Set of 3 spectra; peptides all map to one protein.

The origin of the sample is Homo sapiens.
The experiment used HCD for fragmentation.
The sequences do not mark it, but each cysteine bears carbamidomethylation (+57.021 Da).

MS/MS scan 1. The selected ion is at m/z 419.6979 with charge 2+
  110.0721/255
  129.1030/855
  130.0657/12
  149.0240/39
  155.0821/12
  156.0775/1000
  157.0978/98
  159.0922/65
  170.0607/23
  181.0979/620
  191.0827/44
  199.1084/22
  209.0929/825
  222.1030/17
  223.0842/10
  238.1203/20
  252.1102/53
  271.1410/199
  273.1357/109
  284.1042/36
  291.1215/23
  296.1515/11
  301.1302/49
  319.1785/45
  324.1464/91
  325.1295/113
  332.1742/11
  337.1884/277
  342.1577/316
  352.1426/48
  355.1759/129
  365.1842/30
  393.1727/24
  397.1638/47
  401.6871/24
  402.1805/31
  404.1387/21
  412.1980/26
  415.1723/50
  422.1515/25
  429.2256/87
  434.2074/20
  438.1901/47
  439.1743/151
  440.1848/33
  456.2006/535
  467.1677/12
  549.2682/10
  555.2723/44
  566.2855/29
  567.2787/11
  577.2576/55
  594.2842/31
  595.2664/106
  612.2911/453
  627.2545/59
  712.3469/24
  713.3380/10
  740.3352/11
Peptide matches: {"EPGVNWH": "99%"}
Peak identities:
immonium H	110.0721
internal GV-CO	129.1030
internal PG	155.0821
y1	156.0775
internal GV	157.0978
immonium W	159.0922
a2	199.1084
b2-H2O	209.0929
internal GVN	271.1410
internal NW-CO	273.1357
internal NW	301.1302
y2-H2O	324.1464
y2	342.1577
y6^2+	355.1759
b4-H2O	365.1842
y3-H2O	438.1901
y3-NH3	439.1743
y3	456.2006
y4	555.2723
y5-NH3	595.2664
y5	612.2911

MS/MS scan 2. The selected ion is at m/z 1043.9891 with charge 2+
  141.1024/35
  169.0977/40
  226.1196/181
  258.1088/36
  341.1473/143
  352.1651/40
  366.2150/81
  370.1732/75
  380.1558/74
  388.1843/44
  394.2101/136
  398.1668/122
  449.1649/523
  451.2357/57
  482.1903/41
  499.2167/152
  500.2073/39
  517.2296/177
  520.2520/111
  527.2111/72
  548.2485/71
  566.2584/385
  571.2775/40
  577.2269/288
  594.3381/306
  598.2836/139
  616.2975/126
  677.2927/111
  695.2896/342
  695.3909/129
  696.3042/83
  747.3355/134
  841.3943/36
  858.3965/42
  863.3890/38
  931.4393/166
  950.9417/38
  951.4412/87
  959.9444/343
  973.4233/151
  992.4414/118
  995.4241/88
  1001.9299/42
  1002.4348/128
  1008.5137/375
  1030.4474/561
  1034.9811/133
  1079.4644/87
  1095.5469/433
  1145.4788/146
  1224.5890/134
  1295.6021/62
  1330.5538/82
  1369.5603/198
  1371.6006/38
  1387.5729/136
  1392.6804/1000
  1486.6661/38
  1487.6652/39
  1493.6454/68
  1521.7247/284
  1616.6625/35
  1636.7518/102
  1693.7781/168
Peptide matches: {"PAGPAGDEPAESPSETPGPRPA": "99%"}
Peak identities:
a2	141.1024
b2	169.0977
b3	226.1196
internal PAGD	341.1473
a5	366.2150
b5	394.2101
b6	451.2357
b7-H2O	548.2485
b7	566.2584
y6	594.3381
b8-H2O	677.2927
y7	695.3909
b10	863.3890
y19^2+	931.4393
b20^2+	950.9417
y20-NH3^2+	951.4412
y20^2+	959.9444
b11	992.4414
y10	1008.5137
precursor-H2O^2+	1034.9811
b12	1079.4644
y11	1095.5469
y12	1224.5890
y14	1392.6804
b16	1493.6454
y15	1521.7247
y16	1636.7518
y17	1693.7781

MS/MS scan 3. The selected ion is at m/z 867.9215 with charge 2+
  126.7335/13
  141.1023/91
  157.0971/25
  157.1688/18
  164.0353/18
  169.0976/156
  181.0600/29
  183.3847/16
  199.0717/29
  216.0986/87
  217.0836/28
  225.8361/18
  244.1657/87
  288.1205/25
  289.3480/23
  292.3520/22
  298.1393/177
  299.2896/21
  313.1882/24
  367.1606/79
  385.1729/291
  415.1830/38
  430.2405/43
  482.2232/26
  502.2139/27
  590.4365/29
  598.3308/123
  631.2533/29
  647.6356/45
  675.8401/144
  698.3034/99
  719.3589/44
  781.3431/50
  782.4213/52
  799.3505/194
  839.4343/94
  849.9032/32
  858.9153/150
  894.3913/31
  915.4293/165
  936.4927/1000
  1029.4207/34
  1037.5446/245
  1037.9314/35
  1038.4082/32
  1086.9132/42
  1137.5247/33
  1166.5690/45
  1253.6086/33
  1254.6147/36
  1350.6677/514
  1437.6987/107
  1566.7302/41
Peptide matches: {"PAESPSETPGPSPAGPTR": "99%"}
Peak identities:
a2	141.1023
b2	169.0976
internal ES-H2O	199.0717
internal ES	217.0836
internal AES	288.1205
b3	298.1393
b4-H2O	367.1606
b4	385.1729
internal PSET	415.1830
y4	430.2405
b5	482.2232
y6	598.3308
y14^2+	675.8401
b7	698.3034
y15^2+	719.3589
b8-H2O	781.3431
y8	782.4213
b8	799.3505
y9	839.4343
precursor-H2O^2+	858.9153
y10	936.4927
y11	1037.5446
b12	1137.5247
y12	1166.5690
y13	1253.6086
y13 isotope	1254.6147
y14	1350.6677
y15	1437.6987
y16	1566.7302

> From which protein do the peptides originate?
Opioid growth factor receptor (OGFR, Q9NZT2).

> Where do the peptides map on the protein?
EPGVNWH (139-145), PAGPAGDEPAESPSETPGPRPA (526-547), PAESPSETPGPSPAGPTR (574-591).

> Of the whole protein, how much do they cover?
They account for 47 of the protein's 677 residues (7%).